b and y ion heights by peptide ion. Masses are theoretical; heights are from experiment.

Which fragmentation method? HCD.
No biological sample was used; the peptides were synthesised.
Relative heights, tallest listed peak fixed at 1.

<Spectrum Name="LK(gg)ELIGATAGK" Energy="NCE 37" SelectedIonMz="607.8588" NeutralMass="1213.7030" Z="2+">
<masses>1101.626 859.488 730.446 617.362 598.356 551.317 504.278 485.272 447.256 376.219 356.229 275.171 204.134 147.113</masses>
<heights>0.080 0.740 0.520 0.480 0.190 0.140 1.000 0.340 0.130 0.490 0.140 0.410 0.520 0.250</heights>
<ann>"y10" "y9" "y8" "y7" "b4" "y10^2" "y6" "b3" "y5" "y4" "b2" "y3" "y2" "y1"</ann>
</Spectrum>

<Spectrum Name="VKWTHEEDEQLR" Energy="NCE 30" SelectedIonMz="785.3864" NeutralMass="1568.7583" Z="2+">
<masses>1342.602 1156.523 1055.475 1025.469 918.416 789.374 735.852 671.805 660.331 652.357 641.789 578.765 545.304 528.241 515.298 414.250 228.171 175.119</masses>
<heights>0.410 0.760 0.820 0.130 0.590 0.300 0.520 1.000 0.140 0.140 0.040 0.270 0.390 0.590 0.070 0.330 0.360 0.170</heights>
<ann>"y10" "y9" "y8" "b8" "y7" "y6" "y11^2" "y10^2" "y5" "b5" "b10^2" "y9^2" "y4" "y8^2" "b4" "b3" "b2" "y1"</ann>
</Spectrum>

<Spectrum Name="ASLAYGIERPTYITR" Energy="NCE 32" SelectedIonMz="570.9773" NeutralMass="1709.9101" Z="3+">
<masses>820.444 776.928 750.414 720.386 684.867 676.366 603.336 574.825 518.283 453.761 343.198 272.160 175.119 159.076</masses>
<heights>0.100 0.270 0.070 1.000 0.920 0.040 0.530 0.050 0.040 0.060 0.040 0.090 0.060 0.080</heights>
<ann>"y14^2" "y13^2" "y6" "y12^2" "y11^2" "b7" "y10^2" "y9^2" "y8^2" "y7^2" "b4" "b3" "y1" "b2"</ann>
</Spectrum>

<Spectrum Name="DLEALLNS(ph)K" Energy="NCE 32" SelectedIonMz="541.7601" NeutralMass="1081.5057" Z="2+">
<masses>854.402 725.359 654.322 542.282 429.198 428.154 358.161 229.118 147.113</masses>
<heights>0.290 0.580 0.360 0.670 0.190 0.190 0.410 0.830 1.000</heights>
<ann>"y7" "y6" "y5" "b5" "b4" "y3" "b3" "b2" "y1"</ann>
</Spectrum>

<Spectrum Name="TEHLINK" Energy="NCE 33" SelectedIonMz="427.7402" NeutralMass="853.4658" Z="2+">
<masses>624.383 594.325 487.324 481.241 377.216 374.240 368.156 312.695 261.156 244.166 231.098 147.113</masses>
<heights>0.360 0.200 0.360 0.520 0.130 0.460 1.000 0.810 0.580 0.070 0.140 0.910</heights>
<ann>"y5" "b5" "y4" "b4" "y6^2" "y3" "b3" "y5^2" "y2" "y4^2" "b2" "y1"</ann>
</Spectrum>

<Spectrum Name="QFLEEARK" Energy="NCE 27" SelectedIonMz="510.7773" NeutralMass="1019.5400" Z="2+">
<masses>892.489 874.442 745.420 647.304 632.336 518.261 503.294 446.748 437.725 389.218 374.251 373.214 316.672 303.214 276.134 147.113</masses>
<heights>0.140 0.040 1.000 0.020 0.860 0.030 0.640 0.180 0.550 0.160 0.370 0.330 0.090 0.070 0.380 0.090</heights>
<ann>"y7" "b7" "y6" "b5" "y5" "b4" "y4" "y7^2" "b7^2" "b3" "y3" "y6^2" "y5^2" "y2" "b2" "y1"</ann>
</Spectrum>

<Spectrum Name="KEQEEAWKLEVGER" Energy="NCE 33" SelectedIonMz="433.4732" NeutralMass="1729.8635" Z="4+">
<masses>1016.552 830.473 715.326 702.378 644.289 636.317 608.820 589.294 571.796 544.298 515.246 508.780 460.251 415.740 386.203 361.183 304.162 258.145 230.629 181.095 175.119</masses>
<heights>0.010 0.268 0.021 0.814 0.165 0.062 0.031 0.392 0.021 0.134 0.258 0.155 0.381 0.278 0.165 1.000 0.103 0.144 0.021 0.021 0.453</heights>
<ann>"y8" "y7" "b6" "y6" "b5" "b10^2" "y10^2" "y5" "b9^2" "y9^2" "b4" "y8^2" "y4" "y7^2" "b3" "y3" "y2" "b2" "y4^2" "y3^2" "y1"</ann>
</Spectrum>

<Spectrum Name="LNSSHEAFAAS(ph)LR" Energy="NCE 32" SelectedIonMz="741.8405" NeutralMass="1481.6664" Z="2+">
<masses>957.442 886.405 739.337 668.300 541.245 539.257 315.166 288.203 228.134 175.119</masses>
<heights>0.160 0.380 0.300 0.570 0.160 0.330 0.270 0.640 0.540 1.000</heights>
<ann>"b9" "b8" "b7" "b6" "y9^2" "b5" "b3" "y2" "b2" "y1"</ann>
</Spectrum>

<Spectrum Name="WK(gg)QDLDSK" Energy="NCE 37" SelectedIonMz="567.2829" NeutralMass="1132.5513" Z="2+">
<masses>947.479 900.421 785.394 705.341 672.310 577.283 557.283 462.256 429.224 349.172 234.145 147.113</masses>
<heights>0.260 0.030 0.030 0.420 0.040 0.250 0.090 0.220 0.110 0.250 1.000 0.370</heights>
<ann>"y7" "b6" "b5" "y6" "b4" "y5" "b3" "y4" "b2" "y3" "y2" "y1"</ann>
</Spectrum>

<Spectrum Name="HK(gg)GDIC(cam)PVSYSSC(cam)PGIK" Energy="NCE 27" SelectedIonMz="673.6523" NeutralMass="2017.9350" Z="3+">
<masses>1194.582 1108.520 1097.530 1021.488 998.461 911.429 825.367 748.366 734.352 677.810 665.337 661.334 597.795 574.302 554.764 552.253 511.248 461.714 456.218 414.271 413.187 380.204 333.172 147.113</masses>
<heights>0.210 0.020 0.080 0.070 1.000 0.310 0.590 0.330 0.100 0.020 0.180 0.140 0.160 0.050 0.070 0.050 0.160 0.250 0.010 0.200 0.190 0.040 0.040 0.040</heights>
<ann>"y11" "b9" "y10" "b8" "y9" "y8" "b6" "y7" "y13^2" "y12^2" "b5" "y6" "y11^2" "y5" "b9^2" "b4" "b8^2" "b7^2" "y8^2" "y4" "b6^2" "b2" "b5^2" "y1"</ann>
</Spectrum>

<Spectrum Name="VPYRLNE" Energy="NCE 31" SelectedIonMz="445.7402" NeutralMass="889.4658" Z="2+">
<masses>791.405 743.420 694.352 531.289 516.293 396.206 375.187 262.103 197.128 148.060</masses>
<heights>1.000 0.020 0.770 0.150 0.020 0.930 0.010 0.020 0.040 0.080</heights>
<ann>"y6" "b6" "y5" "y4" "b4" "y6^2" "y3" "y2" "b2" "y1"</ann>
</Spectrum>